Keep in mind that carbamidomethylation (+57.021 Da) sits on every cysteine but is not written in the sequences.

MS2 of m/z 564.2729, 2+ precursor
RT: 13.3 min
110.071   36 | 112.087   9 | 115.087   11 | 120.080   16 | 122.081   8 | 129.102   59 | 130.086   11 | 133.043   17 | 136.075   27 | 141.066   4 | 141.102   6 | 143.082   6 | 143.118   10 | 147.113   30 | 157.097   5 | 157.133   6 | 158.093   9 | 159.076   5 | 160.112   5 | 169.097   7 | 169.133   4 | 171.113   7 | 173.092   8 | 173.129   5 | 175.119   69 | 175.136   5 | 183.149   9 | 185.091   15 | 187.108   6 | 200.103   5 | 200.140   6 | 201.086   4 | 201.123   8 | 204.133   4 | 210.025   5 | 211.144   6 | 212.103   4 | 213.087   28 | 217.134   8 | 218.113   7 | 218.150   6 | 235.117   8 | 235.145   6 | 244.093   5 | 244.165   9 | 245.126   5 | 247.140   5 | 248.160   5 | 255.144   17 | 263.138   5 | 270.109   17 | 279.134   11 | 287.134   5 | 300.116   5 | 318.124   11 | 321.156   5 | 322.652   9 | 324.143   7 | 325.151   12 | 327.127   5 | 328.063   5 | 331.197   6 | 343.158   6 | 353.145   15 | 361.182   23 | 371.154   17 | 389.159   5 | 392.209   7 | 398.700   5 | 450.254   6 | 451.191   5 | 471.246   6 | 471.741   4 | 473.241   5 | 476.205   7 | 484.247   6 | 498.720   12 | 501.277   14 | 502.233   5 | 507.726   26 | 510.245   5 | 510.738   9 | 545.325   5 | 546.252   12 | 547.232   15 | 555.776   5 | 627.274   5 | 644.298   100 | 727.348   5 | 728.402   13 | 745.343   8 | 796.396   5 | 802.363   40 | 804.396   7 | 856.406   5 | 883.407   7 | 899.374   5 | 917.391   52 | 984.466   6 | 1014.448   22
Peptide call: IPDGTPADADR
Conf.: 0.99
Modified residues: none
Molecular formula: C46H74N14O19
Theoretical neutral mass: 1126.5255 Da
Error: +5.1 ppm
Neutral mass: 1126.531 Da
Residues the ladder does not order: P6-A7, A9-D10
Assignments:
- immonium R-NH3, 112.087
- y1-NH3, 158.093
- y1, 175.119
- a2, 183.149
- b2, 211.144
- internal-PDG, 270.109
- y6²⁺, 322.652
- y3, 361.182
- internal-PDGT, 371.154
- y4, 476.205
- y10-H2O²⁺, 498.720
- y10²⁺, 507.726
- y6-NH3, 627.274
- y6, 644.298
- y7, 745.343
- y8, 802.363
- y9-H2O, 899.374
- y9, 917.391
- y10, 1014.448

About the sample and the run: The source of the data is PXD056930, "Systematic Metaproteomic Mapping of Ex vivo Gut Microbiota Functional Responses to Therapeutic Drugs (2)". Conditions of this sample: organism: human gut metagenome; material: feces (ex vivo cultured gut microbiota). Protein cleavage by trypsin. Acquisition: HCD on Orbitrap Exploris 480.